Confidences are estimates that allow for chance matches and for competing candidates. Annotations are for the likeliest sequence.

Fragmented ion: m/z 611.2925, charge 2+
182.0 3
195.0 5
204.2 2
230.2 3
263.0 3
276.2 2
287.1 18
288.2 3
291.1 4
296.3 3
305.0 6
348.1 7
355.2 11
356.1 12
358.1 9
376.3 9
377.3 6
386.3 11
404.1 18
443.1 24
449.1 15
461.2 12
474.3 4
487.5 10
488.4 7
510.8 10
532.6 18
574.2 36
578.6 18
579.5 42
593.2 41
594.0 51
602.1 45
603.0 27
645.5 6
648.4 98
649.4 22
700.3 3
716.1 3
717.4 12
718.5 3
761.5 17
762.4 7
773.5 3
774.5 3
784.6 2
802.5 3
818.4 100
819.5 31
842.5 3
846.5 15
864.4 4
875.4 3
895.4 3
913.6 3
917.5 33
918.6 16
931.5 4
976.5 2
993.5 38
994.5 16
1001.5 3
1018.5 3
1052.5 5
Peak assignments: 204.2 = y2, 291.1 = y3, 348.1 = y4, 449.1 = y5, 648.4 = y7, 761.5 = y8, 818.4 = y9, 917.5 = y10, 532.6 = y11++, 305.0 = b2, 404.1 = b3, 461.2 = b4, 574.2 = b5, 773.5 = b7, 931.5 = b9, 1018.5 = b10, 287.1 = b2-H2O, 386.3 = b3-H2O, 443.1 = b4-H2O, 1001.5 = b10-NH3, 376.3 = a3, 602.1 = p-H2O++, 649.4 = y7 isotope, 762.4 = y8 isotope, 819.5 = y9 isotope, 918.6 = y10 isotope
Proposed peptide: (ac)-DM(ox)VGIAQTGSGK
How sure: likely, 75%
Neutral mass: 1220.570 Da

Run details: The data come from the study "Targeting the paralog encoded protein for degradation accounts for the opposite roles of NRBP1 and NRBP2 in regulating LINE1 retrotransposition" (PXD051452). Sample organism: Homo sapiens. Experimental condition: strain: MCF-7; material: cells; extract: immunoprecipitate, in-gel trypsin digest. Peptides were generated by digestion with trypsin. The fragment scans are low resolution (about ±0.5 m/z).